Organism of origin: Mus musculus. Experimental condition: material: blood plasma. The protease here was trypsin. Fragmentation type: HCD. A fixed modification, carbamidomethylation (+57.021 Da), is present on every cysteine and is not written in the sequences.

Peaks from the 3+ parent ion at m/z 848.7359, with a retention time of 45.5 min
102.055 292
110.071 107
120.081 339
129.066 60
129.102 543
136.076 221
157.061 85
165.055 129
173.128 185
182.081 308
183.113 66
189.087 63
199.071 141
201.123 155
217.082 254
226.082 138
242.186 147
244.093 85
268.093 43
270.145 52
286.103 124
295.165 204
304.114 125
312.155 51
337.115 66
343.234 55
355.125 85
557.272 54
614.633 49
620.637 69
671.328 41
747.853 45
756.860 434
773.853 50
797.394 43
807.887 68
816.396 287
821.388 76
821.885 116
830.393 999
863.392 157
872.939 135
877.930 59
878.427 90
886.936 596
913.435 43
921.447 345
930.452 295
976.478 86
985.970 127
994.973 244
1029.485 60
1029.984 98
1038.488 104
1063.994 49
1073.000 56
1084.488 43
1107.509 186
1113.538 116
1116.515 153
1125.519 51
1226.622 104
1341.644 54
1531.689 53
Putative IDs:
1) IKTCSASDIHIDNGFLSESSSIY (0.99)
Chemical formula: C109H170N28O40S | Calculated mass: 2543.1850 Da | Precursor mass error: +0.3 ppm | Bond coverage: 15 of 22 | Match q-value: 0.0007 | Taxon: Mus musculus | Precursor neutral mass: 2543.186 Da | Order taken from the database: I1-K2, C4-D8, N13-G14
Ion assignments: y1 +Y 182.081; y2 +I 295.165; b2 +IK 242.186; b3 +T 343.234; b8 863.392; b9 +I 976.478; b10 +H 1113.538; b10++ 557.272; b11 +I 1226.622; b12 +D 1341.644; b12++ 671.328; b14++ +NG 756.860; b15++ +F 830.393; b16++ +L 886.936; b17++ +S 930.452; b18++ +E 994.973; b19++ +S 1038.488; b21++ +SS 1125.519; b14-H2O++ 747.853; b15-H2O++ 821.388; b15-NH3++ 821.885; b16-H2O++ 877.930; b16-NH3++ 878.427; b17-H2O++ 921.447; b18-H2O++ 985.970; b19-H2O++ 1029.485; b19-NH3++ 1029.984; b20-H2O++ 1073.000; b21-H2O++ 1116.515; int LS-CO 173.128; int LS-H2O 183.113; int SE-CO 189.087; int SE-H2O 199.071; int LS 201.123; int SE 217.082; int SES-H2O 286.103; int SES 304.114; Imm-E 102.055; Imm-H 110.071; Imm-F 120.081; Imm-Y 136.076